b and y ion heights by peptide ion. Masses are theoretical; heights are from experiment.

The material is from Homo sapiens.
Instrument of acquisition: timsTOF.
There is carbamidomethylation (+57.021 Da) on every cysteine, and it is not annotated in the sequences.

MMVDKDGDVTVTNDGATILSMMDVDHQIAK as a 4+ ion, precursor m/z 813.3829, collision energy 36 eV
- 263.088 | 4856 [b2]
- 331.234 | 3999 [y3]
- 362.157 | 2693 [b3]
- 477.184 | 1510 [b4]
- 496.215 | 4817 [b9++]
- 528.761 | 5796 [y9++]
- 546.739 | 5308 [b10++]
- 596.273 | 3591 [b11++]
- 596.352 | 3428 [y5]
- 605.279 | 2367 [b5]
- 637.797 | 5508 [y11++]
- 646.797 | 5225 [b12++]
- 694.339 | 2449 [y12++]
- 711.378 | 1346 [y6]
- 720.305 | 2817 [b6]
- 750.881 | 7305 [y13++]
- 761.332 | 4817 [b14++]
- 777.327 | 3020 [b7]
- 789.842 | 5103 [b15++]
- 801.405 | 4531 [y14++]
- 810.447 | 1266 [y7]
- 825.361 | 3428 [b16++]
- 836.923 | 4939 [y15++]
- 865.434 | 2979 [y16++]
- 892.354 | 1021 [b8]
- 922.948 | 5508 [y17++]
- 925.474 | 4612 [y8]
- 979.969 | 5020 [y18++]
- 991.422 | 5796 [b9]
- 1030.493 | 10000 [y19++]
- 1032.485 | 2041 [b20++]
- 1056.514 | 1674 [y9]
- 1080.027 | 3633 [y20++]
- 1092.470 | 3306 [b10]
- 1130.551 | 2734 [y21++]
- 1163.525 | 2205 [b22++]
- 1187.555 | 898 [y10]
- 1191.538 | 1919 [b11]
- 1266.109 | 5225 [y24++]
- 1274.587 | 2979 [y11]
- 1292.586 | 7183 [b12]
- 1387.670 | 3306 [y26++]
- 1387.671 | 1306 [y12]
- 1406.629 | 1714 [b13]
- 1500.755 | 2245 [y13]

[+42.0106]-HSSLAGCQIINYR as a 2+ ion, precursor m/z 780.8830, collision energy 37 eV
- 267.109 | 9653 [b2]
- 338.182 | 6870 [y2]
- 354.141 | 7393 [b3]
- 467.225 | 9478 [b4]
- 538.262 | 5825 [b5]
- 565.309 | 10000 [y4]
- 678.393 | 6694 [y5]
- 806.452 | 5825 [y6]
- 883.373 | 3652 [b8]
- 966.483 | 4348 [y7]
- 996.457 | 3303 [b9]
- 1023.504 | 6436 [y8]
- 1094.541 | 7998 [y9]
- 1109.541 | 4087 [b10]
- 1207.625 | 3564 [y10]
- 1223.584 | 3130 [b11]
- 1294.657 | 3218 [y11]
- 1381.689 | 3740 [y12]
- 1386.647 | 5303 [b12]

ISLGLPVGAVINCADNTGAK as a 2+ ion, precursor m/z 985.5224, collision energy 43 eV
- 371.229 | 10000 [b4]
- 376.219 | 9102 [y4]
- 484.313 | 6411 [b5]
- 680.434 | 7690 [b7]
- 808.493 | 7949 [b9]
- 1020.645 | 9102 [b11]
- 1063.484 | 9360 [y10]
- 1233.589 | 5771 [y12]
- 1290.611 | 4231 [y13]
- 1486.732 | 5898 [y15]

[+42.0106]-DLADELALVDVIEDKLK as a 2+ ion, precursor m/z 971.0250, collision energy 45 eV
- 342.166 | 4905 [b3]
- 388.292 | 2803 [y3]
- 457.193 | 4521 [b4]
- 586.235 | 8535 [b5]
- 632.361 | 6240 [y5]
- 699.320 | 10000 [b6]
- 745.445 | 3821 [y6]
- 770.357 | 7197 [b7]
- 844.514 | 5605 [y7]
- 883.441 | 3821 [b8]
- 959.541 | 3184 [y8]
- 982.509 | 3184 [b9]
- 1058.609 | 7007 [y9]
- 1171.693 | 5732 [y10]
- 1242.730 | 4651 [y11]
- 1309.689 | 3821 [b12]
- 1355.814 | 3057 [y12]
- 1484.857 | 2292 [y13]
- 1599.884 | 3757 [y14]

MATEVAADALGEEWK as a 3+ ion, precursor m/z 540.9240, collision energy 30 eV
- 333.192 | 3801 [y2]
- 433.175 | 7412 [b4]
- 462.235 | 1533 [y3]
- 532.244 | 3481 [b5]
- 591.277 | 7891 [y4]
- 603.281 | 2844 [b6]
- 648.299 | 10000 [y5]
- 659.320 | 2524 [y12++]
- 674.318 | 1598 [b7]
- 745.362 | 2683 [y14++]
- 761.383 | 8496 [y6]
- 789.345 | 3066 [b8]
- 832.420 | 3674 [y7]
- 860.382 | 2333 [b9]
- 947.447 | 3547 [y8]
- 1018.484 | 1406 [y9]
- 1089.521 | 1598 [y10]

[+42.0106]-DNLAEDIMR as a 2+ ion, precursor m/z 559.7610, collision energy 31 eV
- 272.088 | 4590 [b2]
- 385.172 | 2659 [b3]
- 419.243 | 2410 [y3]
- 534.270 | 1569 [y4]
- 663.313 | 10000 [y5]
- 700.278 | 2318 [b6]
- 734.350 | 4932 [y6]
- 847.434 | 1591 [y7]

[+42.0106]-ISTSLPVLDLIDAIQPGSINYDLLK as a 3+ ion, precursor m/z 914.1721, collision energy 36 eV
- 373.281 | 7835 [y3]
- 431.214 | 5224 [b4]
- 544.298 | 9634 [b5]
- 560.306 | 10000 [y10++]
- 624.335 | 7656 [y11++]
- 641.350 | 6035 [b6]
- 651.371 | 4684 [y5]
- 765.414 | 5856 [y6]
- 853.503 | 4684 [b8]
- 968.530 | 5586 [b9]
- 1022.552 | 6214 [y9]
- 1050.583 | 7564 [y19++]
- 1081.614 | 7024 [b10]
- 1119.604 | 3063 [y10]
- 1249.691 | 5224 [y23++]
- 1380.762 | 3242 [b13]

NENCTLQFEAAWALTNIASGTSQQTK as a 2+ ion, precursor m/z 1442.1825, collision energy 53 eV
- 248.160 | 4871 [y2]
- 504.278 | 3130 [y4]
- 591.310 | 4521 [y5]
- 732.298 | 6694 [b6]
- 749.379 | 10000 [y7]
- 836.411 | 8174 [y8]
- 1020.532 | 3044 [y10]
- 1134.575 | 3564 [y11]
- 1207.505 | 3391 [b10]
- 1278.542 | 3652 [b11]
- 1348.707 | 4695 [y13]
- 1419.744 | 4175 [y14]
- 1535.658 | 4783 [b13]
- 1648.742 | 2000 [b14]

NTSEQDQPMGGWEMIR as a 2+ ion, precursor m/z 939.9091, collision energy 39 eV
- 216.098 | 1224 [b2]
- 288.203 | 748 [y2]
- 303.130 | 172 [b3]
- 419.243 | 1605 [y3]
- 432.173 | 834 [b4]
- 548.286 | 2993 [y4]
- 560.231 | 2744 [b5]
- 675.258 | 3071 [b6]
- 734.365 | 1824 [y5]
- 791.387 | 2314 [y6]
- 803.317 | 7520 [b7]
- 848.408 | 5659 [y7]
- 900.369 | 865 [b8]
- 979.449 | 452 [y8]
- 1031.410 | 374 [b9]
- 1076.502 | 10000 [y9]
- 1088.431 | 320 [b10]
- 1145.453 | 421 [b11]
- 1204.560 | 865 [y10]
- 1319.587 | 779 [y11]
- 1331.532 | 771 [b12]
- 1447.646 | 273 [y12]
- 1460.575 | 281 [b13]
- 1576.688 | 327 [y13]
- 1591.615 | 359 [b14]
- 1663.720 | 1294 [y14]

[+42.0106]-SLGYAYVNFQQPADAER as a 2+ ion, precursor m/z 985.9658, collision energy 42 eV
- 300.155 | 7646 [b3]
- 463.219 | 10000 [b4]
- 534.256 | 7061 [b5]
- 658.315 | 4824 [y6]
- 697.319 | 7061 [b6]
- 786.374 | 4941 [y7]
- 796.388 | 5410 [b7]
- 1057.499 | 6943 [b9]
- 1061.501 | 6235 [y9]
- 1175.544 | 5410 [y10]
- 1437.676 | 3882 [y12]
- 1508.713 | 5884 [y13]

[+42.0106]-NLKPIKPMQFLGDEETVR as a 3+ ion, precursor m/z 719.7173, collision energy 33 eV
- 270.145 | 4038 [b2]
- 398.240 | 4153 [b3]
- 482.786 | 3230 [b8++]
- 495.293 | 2153 [b4]
- 504.278 | 2578 [y4]
- 546.815 | 5806 [b9++]
- 608.377 | 1962 [b5]
- 620.350 | 4231 [b10++]
- 633.320 | 2847 [y5]
- 676.892 | 3308 [b11++]
- 705.402 | 3770 [b12++]
- 711.340 | 3308 [y12++]
- 736.472 | 3230 [b6]
- 748.347 | 2847 [y6]
- 775.388 | 3538 [y13++]
- 805.369 | 2732 [y7]
- 880.456 | 10000 [y15++]
- 918.453 | 2384 [y8]
- 944.503 | 3845 [y16++]
- 1065.521 | 2886 [y9]
- 1193.580 | 3115 [y10]
- 1421.673 | 1423 [y12]

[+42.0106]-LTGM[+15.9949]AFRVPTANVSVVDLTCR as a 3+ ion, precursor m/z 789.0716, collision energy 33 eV
- 335.150 | 1930 [y2]
- 382.192 | 4841 [y6++]
- 431.726 | 4983 [y7++]
- 436.197 | 4036 [y3]
- 461.206 | 3474 [b4]
- 467.744 | 2737 [b8++]
- 549.281 | 3228 [y4]
- 566.795 | 1895 [b10++]
- 581.798 | 4106 [y10++]
- 602.313 | 4106 [b11++]
- 659.335 | 3264 [b12++]
- 664.308 | 6143 [y5]
- 708.869 | 6875 [b13++]
- 716.367 | 2421 [y13++]
- 752.385 | 1685 [b14++]
- 763.377 | 10000 [y6]
- 765.901 | 2947 [y14++]
- 801.919 | 2561 [b15++]
- 835.413 | 1685 [b7]
- 843.951 | 6313 [y15++]
- 851.453 | 3088 [b16++]
- 862.445 | 4246 [y7]
- 917.486 | 2421 [y16++]
- 934.482 | 2632 [b8]
- 949.477 | 4175 [y8]
- 953.004 | 2842 [y17++]
- 965.509 | 1544 [b18++]
- 1026.522 | 3965 [y18++]
- 1031.534 | 1158 [b9]
- 1048.546 | 4421 [y9]
- 1132.582 | 2106 [b10]
- 1162.589 | 2280 [y10]
- 1203.619 | 1754 [b11]
- 1233.626 | 3088 [y11]
- 1317.662 | 947 [b12]
- 1416.730 | 1473 [b13]

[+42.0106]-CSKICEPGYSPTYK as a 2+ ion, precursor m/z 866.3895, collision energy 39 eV
- 418.175 | 7651 [b3]
- 508.277 | 10000 [y4]
- 531.260 | 6099 [b4]
- 595.309 | 8301 [y5]
- 691.290 | 2800 [b5]
- 815.393 | 2150 [y7]
- 820.333 | 5352 [b6]
- 912.446 | 4399 [y8]
- 974.407 | 2150 [b8]
- 1041.489 | 1750 [y9]
- 1137.470 | 2900 [b9]
- 1201.519 | 4451 [y10]
- 1224.502 | 5200 [b10]
- 1314.604 | 5498 [y11]
- 1442.698 | 2050 [y12]